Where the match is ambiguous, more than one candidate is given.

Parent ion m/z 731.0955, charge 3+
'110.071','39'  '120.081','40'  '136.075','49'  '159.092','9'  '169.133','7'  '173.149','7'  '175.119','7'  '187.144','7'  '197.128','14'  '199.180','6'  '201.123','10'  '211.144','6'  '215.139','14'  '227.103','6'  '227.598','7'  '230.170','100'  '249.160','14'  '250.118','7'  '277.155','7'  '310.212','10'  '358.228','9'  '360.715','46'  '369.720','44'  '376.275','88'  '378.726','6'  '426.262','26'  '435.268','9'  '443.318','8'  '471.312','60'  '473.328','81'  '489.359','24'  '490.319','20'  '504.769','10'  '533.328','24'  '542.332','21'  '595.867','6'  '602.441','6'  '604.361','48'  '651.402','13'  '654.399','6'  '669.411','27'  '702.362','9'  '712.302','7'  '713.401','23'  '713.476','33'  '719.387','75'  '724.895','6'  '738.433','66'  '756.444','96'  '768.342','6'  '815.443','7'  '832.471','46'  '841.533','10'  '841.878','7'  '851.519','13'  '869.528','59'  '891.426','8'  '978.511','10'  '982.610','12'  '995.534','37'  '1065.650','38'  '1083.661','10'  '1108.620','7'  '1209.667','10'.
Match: (tmt)-AGLPTSLLTLYLDNNK(tmt)
Confidence in the match: almost certain
Not ruled out: n/a
Modified residues: a TMT 6/10/11-plex tag on the N-terminus and a TMT 6/10/11-plex tag on K16
Mass error: -0.9 ppm
Explained intensity: 65%
Source protein: Lumican (Lum, P51885)
Position in protein: 201-216
Order not shown by the fragments: A1-G2, P4-T5
Fragment matches: tag ion = 230.170, b6 = 756.444, y1 = 376.275, y4 = 719.387, b6-H2O = 738.433, b3 = 471.312, b7 = 869.528, imm. Y = 136.075, y3 = 604.361, y5 = 832.471, b9-H2O = 1065.650, y6 = 995.534, b5 = 669.411, y2 = 490.319, LT internal = 215.139, LY-CO internal = 249.160, LT-H2O internal = 197.128, b7-H2O = 851.519, b5-H2O = 651.402, b8 = 982.610, y8 = 1209.667, a7 = 841.533, b9 = 1083.661, y6-NH3 = 978.511, SL internal = 201.123, b2 = 358.228, y4-NH3 = 702.362, a3 = 443.318, y5-NH3 = 815.443, y7 = 1108.620, LT-CO internal = 187.144, LY internal = 277.155, LP internal = 211.144

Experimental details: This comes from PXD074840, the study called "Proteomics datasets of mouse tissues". The sample originates from Mus musculus. The digestion used trypsin. Peptides were fragmented with HCD and the spectra were recorded on Orbitrap Exploris 240.